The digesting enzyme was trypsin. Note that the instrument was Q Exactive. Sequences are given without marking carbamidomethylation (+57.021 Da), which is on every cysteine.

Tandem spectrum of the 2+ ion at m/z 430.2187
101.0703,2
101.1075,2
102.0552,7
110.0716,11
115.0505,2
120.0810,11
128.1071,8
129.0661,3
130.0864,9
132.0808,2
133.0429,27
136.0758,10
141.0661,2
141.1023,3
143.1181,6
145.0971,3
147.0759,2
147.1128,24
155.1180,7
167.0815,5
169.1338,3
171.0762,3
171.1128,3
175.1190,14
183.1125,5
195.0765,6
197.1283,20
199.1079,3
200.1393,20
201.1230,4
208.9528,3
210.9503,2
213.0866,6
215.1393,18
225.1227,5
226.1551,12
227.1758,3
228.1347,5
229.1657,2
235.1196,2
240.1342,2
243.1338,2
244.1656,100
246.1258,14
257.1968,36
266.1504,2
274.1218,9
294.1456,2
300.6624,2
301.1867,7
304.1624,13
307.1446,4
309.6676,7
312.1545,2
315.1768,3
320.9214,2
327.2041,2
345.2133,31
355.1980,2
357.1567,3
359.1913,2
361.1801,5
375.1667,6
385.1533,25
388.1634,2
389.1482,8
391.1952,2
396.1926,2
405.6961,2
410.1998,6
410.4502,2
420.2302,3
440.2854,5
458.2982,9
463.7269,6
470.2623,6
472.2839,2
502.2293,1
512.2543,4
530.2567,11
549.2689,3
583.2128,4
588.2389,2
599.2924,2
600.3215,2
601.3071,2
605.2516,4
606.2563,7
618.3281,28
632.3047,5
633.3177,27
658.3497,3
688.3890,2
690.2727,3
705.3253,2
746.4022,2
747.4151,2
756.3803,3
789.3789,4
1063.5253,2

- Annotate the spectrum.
  101.1075 -> immonium K, 115.0505 -> b2, 130.0864 -> y1-NH3, 133.0429 -> immonium C(cam), 147.1128 -> y1, 200.1393 -> a3, 226.1551 -> y2-H2O, 228.1347 -> b3, 244.1656 -> y2, 359.1913 -> y3, 388.1634 -> b4, 389.1482 -> CID internal, 472.2839 -> y4, 502.2293 -> ICID internal, 632.3047 -> y5

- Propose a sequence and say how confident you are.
  GGICIDPK
Probability correct: 0.99

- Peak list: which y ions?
  y1, y2, y3, y4 and y5.

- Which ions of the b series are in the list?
  b2, b3 and b4.

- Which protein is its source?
  Glutamate dehydrogenase (bb8, Q9VCN3), residues 163 to 170.

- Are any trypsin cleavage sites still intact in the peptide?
  Missed cleavages: none.